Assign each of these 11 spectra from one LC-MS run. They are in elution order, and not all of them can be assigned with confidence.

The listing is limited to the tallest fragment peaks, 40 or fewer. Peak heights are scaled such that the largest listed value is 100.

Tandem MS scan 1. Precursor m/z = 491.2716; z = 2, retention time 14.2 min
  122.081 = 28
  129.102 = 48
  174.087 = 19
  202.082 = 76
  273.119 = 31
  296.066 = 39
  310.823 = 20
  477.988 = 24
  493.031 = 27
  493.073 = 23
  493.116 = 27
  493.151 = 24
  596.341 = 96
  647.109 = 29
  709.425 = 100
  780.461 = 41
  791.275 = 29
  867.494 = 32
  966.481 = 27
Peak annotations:
596.341,y5
709.425,y6 +I
780.461,y7 +A
867.494,y8 +S
202.082,b2 +NS
273.119,b3 +A
129.102,y1-H2O
174.087,a2
Possible peptides:
* NSAIGTYKK | 90%
Intensity explained: 60%; Bond coverage: 4 of 8; Protein match: glutamate--tRNA ligase (SS50377_11077, V6LYG6); Protein positions: 499-507; Measured neutral mass: 980.529 Da

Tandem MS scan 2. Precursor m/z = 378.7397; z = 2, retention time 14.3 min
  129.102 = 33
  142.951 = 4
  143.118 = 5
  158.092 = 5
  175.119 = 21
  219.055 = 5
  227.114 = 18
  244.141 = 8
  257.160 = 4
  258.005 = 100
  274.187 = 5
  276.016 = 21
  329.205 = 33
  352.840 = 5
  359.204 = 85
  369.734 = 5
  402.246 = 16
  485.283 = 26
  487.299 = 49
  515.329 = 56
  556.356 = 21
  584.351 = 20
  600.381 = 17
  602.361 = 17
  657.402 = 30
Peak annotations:
175.119,y1 +R
359.204,y3 +PS
487.299,y4 +K
600.381,y5 +I
657.402,y6 +G
329.205,y6++
158.092,y1-NH3
244.141,y2-H2O
129.102,a2
369.734,parent-H2O++
Possible peptides:
* VGIKPSR | 95%
Intensity explained: 47%; Bond coverage: 5 of 6; Protein match: 26S protease regulatory subunit 6A (SS50377_13576, V6LPG1); Protein positions: 190-196; Measured neutral mass: 755.465 Da

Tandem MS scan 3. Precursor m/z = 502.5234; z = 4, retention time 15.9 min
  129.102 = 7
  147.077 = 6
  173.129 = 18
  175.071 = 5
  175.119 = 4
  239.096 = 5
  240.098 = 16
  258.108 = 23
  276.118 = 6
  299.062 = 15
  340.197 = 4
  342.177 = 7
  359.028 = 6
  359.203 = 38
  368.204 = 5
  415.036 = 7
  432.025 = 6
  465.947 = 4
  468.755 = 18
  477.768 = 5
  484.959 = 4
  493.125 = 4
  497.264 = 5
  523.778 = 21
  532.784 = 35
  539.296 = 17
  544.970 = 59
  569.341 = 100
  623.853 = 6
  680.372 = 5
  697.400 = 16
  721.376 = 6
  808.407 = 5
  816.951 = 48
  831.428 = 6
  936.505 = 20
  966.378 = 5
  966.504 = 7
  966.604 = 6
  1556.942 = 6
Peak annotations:
175.119,y1 +R
359.203,y3 +PS
569.341,y5 +PI
697.400,y6 +Q
816.951,y14++
544.970,y14+++
175.071,b2 +SS
276.118,b3 +T
342.177,y3-NH3
680.372,y6-NH3
340.197,y6-H2O++
258.108,b3-H2O
147.077,a2
368.204,int. PNR
721.376,int. PNRPQQ
Possible peptides:
* SSTVPNRPQQSKQPIPSR | 90%
Intensity explained: 57%; Bond coverage: 7 of 17; Protein match: non-specific serine/threonine protein kinase (SS50377_17399, V6LEN4); Protein positions: 391-408; Measured neutral mass: 2006.064 Da

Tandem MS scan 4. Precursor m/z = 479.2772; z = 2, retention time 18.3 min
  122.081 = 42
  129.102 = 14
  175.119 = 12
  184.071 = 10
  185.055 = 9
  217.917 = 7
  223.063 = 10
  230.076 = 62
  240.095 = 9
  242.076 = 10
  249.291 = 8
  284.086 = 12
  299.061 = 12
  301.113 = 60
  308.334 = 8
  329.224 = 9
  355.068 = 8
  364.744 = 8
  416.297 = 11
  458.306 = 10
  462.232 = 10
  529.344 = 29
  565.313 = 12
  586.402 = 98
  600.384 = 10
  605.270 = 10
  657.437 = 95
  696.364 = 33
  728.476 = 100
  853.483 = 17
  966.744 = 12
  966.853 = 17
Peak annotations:
416.297,y3 +LRK
586.402,y5 +GL
657.437,y6 +A
329.224,y6++
728.476,y7 +A
364.744,y7++
230.076,b2 +ND
301.113,b3 +A
129.102,y1-H2O
284.086,b3-NH3
Possible peptides:
* NDAAGLLRK | 80%
Measured neutral mass: 956.540 Da

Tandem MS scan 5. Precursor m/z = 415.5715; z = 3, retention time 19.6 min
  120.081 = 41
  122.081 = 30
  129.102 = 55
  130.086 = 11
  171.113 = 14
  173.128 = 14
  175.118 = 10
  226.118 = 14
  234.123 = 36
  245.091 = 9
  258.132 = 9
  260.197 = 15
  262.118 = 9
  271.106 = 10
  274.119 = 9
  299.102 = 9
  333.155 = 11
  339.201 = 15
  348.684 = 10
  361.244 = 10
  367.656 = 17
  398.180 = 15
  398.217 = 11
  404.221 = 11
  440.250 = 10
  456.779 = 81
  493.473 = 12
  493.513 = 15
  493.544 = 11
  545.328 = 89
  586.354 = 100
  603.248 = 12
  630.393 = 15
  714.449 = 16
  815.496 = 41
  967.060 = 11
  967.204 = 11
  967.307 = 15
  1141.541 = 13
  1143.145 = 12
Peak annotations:
361.244,y3 +LTK
586.354,y5 +PQ
714.449,y6 +K
815.496,y7 +T
456.779,y8++ +P
262.118,b2 +NF
333.155,b3 +A
129.102,y1-H2O
130.086,y1-NH3
245.091,b2-NH3
234.123,a2
226.118,int. PQ
339.201,int. PQL
440.250,int. PQLT
120.081,imm(F)
Possible peptides:
* NFAPTKPQLTK | 98%
Intensity explained: 53%; Bond coverage: 6 of 10; Protein match: Uncharacterized protein (SS50377_16014, V6LKG1); Protein positions: 49-59; Measured neutral mass: 1243.693 Da

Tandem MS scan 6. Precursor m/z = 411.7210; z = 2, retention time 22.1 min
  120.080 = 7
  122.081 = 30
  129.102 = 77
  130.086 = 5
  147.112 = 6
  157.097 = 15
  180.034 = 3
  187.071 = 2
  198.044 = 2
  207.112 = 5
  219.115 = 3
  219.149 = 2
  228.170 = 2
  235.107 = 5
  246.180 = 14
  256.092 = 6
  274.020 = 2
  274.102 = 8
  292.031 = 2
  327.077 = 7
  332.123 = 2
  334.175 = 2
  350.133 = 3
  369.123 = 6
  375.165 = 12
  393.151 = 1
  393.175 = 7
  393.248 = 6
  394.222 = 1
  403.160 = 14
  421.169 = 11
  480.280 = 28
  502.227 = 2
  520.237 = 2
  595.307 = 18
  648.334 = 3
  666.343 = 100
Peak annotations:
147.112,y1 +K
246.180,y2 +V
393.248,y3 +F
480.280,y4 +S
595.307,y5 +D
666.343,y6 +A
157.097,b2 +GV
130.086,y1-NH3
228.170,y2-H2O
648.334,y6-H2O
129.102,a2
187.071,int. AD
207.112,int. SF-CO
235.107,int. SF
256.092,int. ADS-H2O
274.102,int. ADS
332.123,int. DSF-H2O
334.175,int. SFV
350.133,int. DSF
421.169,int. ADSF
120.080,imm(F)
Possible peptides:
* GVADSFVK | 98%
Intensity explained: 77%; Bond coverage: 6 of 7; Protein match: Glucose-6-phosphate isomerase (SS50377_12284, V6LTL8); Protein positions: 345-352; Measured neutral mass: 821.427 Da

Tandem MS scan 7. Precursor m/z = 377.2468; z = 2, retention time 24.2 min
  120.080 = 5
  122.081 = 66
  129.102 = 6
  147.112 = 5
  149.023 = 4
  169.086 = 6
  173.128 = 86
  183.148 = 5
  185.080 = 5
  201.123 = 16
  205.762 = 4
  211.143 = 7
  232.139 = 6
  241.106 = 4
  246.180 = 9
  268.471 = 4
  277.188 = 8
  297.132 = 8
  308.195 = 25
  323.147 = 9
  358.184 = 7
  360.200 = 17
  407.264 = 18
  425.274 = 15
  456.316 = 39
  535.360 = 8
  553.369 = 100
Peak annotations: nothing assigned
Possible peptides: not identified
Measured neutral mass: 752.479 Da

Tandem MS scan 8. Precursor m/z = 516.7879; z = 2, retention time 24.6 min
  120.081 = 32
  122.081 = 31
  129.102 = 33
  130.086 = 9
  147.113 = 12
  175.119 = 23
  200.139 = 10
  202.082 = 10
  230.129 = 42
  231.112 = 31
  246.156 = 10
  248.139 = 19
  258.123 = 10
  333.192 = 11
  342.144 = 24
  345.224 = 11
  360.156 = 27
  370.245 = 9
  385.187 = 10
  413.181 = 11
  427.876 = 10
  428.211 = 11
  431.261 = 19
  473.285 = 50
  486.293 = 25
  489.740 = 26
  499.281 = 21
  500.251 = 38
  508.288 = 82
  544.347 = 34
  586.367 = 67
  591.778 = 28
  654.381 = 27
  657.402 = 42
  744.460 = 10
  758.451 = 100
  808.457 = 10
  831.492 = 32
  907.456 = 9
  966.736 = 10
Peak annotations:
147.113,y1 +K
431.261,y4 +GNI
544.347,y5 +L
744.460,y7 +SI
831.492,y8 +S
202.082,b2 +NS
129.102,y1-H2O
130.086,y1-NH3
Possible peptides:
* NSSSILGNIK | 90%
Intensity explained: 16%; Bond coverage: 5 of 9; Protein match: Epsilon tubulin (SS50377_18316, V6LBY5); Protein positions: 395-404; Measured neutral mass: 1031.561 Da

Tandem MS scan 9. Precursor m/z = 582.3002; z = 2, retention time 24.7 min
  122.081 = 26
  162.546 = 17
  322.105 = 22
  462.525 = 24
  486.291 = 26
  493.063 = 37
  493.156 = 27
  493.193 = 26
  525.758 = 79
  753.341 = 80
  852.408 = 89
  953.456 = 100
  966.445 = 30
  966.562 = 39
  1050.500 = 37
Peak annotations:
753.341,y6
852.408,y7 +V
953.456,y8 +T
1050.500,y9 +P
525.758,y9++
Possible peptides:
* LPTVEFENSK | 90%
Intensity explained: 58%; Bond coverage: 4 of 9; Protein match: Uncharacterized protein (SS50377_19197, V6LAN2); Protein positions: 361-370; Measured neutral mass: 1162.586 Da

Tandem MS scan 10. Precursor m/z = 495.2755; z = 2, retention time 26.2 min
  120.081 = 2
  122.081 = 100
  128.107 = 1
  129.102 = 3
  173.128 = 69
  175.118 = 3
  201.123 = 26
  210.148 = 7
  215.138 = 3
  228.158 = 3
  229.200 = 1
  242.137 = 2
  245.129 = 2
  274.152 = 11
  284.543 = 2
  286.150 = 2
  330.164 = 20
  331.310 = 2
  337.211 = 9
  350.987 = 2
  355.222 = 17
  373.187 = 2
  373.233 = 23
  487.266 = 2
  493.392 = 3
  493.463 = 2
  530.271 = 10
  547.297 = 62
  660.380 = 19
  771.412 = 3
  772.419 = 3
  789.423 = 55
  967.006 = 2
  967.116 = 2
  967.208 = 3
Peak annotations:
175.118,y1 +R
547.297,y4 +PFQ
274.152,y4++
660.380,y5 +I
789.423,y6 +E
201.123,b2 +TV
330.164,b3 +E
286.150,y2-NH3
530.271,y4-NH3
771.412,y6-H2O
173.128,a2
245.129,int. PF
373.187,int. PFQ
120.081,imm(F)
Possible peptides:
* TVEIPFQR | 80%
Measured neutral mass: 988.536 Da

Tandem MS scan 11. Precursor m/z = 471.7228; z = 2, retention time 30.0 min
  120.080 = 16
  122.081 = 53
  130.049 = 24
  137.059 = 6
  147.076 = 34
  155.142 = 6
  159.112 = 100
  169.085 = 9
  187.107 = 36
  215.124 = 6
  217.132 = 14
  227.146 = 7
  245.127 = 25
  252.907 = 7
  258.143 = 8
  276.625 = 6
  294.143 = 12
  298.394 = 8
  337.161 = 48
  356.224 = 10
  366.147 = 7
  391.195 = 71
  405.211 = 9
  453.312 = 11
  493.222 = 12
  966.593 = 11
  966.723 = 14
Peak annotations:
147.076,y1 +Q
294.143,y2 +F
391.195,y3 +P
187.107,b2 +SV
258.143,b3 +A
405.211,b4 +F
130.049,y1-NH3
159.112,a2
217.132,int. PF-CO
245.127,int. PF
366.147,int. AFM[Oxidation]
120.080,imm(F)
Possible peptides:
* SVAFM[Oxidation]PFQ | 95%
Intensity explained: 62%; Bond coverage: 6 of 7; Measured neutral mass: 941.431 Da

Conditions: Derived from Spironucleus salmonicida. The study looks at the endocytic system of Giardia lamblia and related metamonads, including clathrin heavy chain (CHC) and light chain across lineages. For Spironucleus salmonicida, HA-tagged CHC interactors were identified by native (non-cross-linked) co-immunoprecipitation, with co-IPs from non-transgenic wild-type parasites as controls. Conditions of this sample: extract: native anti-HA co-immunoprecipitation eluate. Protease: trypsin. The data come from Orbitrap Fusion Lumos.